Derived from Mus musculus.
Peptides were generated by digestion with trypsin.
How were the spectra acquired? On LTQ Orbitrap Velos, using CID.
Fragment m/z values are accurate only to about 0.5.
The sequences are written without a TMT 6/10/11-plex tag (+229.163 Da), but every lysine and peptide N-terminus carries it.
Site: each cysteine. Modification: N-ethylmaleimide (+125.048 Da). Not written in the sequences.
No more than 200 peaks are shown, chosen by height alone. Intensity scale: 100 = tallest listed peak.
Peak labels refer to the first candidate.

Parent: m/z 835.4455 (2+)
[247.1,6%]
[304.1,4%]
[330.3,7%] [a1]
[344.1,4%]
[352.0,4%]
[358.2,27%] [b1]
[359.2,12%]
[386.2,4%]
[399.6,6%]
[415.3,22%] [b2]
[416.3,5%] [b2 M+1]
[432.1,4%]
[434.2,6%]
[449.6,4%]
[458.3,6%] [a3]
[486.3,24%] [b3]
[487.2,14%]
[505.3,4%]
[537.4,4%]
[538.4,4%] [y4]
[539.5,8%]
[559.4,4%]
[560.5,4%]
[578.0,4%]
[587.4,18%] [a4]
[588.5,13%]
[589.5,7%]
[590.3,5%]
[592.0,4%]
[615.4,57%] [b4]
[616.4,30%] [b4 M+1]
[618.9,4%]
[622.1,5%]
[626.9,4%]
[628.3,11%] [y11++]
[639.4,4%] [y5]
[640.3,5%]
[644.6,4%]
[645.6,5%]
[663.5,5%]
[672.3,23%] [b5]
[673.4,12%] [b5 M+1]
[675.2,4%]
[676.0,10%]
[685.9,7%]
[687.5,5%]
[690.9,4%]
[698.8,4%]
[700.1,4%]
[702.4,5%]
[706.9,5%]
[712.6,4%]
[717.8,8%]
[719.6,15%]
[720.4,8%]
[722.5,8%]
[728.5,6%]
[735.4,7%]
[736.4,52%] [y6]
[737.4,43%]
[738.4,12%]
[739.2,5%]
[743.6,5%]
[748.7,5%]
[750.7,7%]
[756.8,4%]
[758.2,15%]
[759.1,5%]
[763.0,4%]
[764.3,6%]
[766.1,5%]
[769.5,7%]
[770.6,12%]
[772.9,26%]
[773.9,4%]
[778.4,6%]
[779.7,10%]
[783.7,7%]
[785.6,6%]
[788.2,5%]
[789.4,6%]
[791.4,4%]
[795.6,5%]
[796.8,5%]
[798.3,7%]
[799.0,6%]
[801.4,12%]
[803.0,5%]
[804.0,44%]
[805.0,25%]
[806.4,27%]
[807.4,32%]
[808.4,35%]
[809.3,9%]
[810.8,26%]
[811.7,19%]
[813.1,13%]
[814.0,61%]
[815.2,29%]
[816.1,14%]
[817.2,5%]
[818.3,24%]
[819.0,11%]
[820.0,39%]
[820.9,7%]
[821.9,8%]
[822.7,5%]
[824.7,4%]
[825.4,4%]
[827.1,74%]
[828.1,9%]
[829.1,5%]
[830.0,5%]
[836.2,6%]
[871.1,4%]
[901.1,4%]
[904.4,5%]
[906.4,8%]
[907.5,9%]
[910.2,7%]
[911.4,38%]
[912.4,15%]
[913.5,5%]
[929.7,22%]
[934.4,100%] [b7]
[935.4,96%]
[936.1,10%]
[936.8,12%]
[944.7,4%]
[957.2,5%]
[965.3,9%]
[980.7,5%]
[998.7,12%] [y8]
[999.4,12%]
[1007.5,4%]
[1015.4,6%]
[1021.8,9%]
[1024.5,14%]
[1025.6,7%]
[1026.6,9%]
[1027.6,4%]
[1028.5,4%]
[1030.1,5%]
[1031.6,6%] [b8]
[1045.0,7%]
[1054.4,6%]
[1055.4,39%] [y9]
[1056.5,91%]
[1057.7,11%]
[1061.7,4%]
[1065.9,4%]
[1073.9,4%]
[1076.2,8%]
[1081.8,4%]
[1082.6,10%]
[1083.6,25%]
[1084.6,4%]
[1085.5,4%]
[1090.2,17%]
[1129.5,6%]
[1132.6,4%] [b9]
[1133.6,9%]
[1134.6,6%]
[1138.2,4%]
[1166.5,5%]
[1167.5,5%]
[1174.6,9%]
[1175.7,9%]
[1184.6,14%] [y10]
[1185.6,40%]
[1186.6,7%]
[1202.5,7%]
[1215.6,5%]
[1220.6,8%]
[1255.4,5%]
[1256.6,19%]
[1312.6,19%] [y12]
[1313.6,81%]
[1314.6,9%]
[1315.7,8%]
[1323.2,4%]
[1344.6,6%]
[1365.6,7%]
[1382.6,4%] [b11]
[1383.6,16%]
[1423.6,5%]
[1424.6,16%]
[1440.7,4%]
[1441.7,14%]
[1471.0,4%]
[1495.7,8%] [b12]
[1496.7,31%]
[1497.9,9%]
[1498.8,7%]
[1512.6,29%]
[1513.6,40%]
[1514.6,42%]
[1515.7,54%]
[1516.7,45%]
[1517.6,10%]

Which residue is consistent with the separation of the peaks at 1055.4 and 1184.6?
Delta = 129.2; match: glutamate (E) (residue mass 129.0).

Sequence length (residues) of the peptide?
The peptide is 13 residues long.

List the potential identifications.
QGAEGYVPTSYLR (almost certain)

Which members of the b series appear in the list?
b1, b2, b3, b4, b5, b7, b8, b9, b11 and b12.

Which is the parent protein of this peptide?
Cdc42-interacting protein 4 (Trip10, Q8CJ53), residues 587 to 599.

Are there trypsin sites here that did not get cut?
None.

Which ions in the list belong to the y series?
y4, y5, y6, y8, y9, y10, y11 and y12.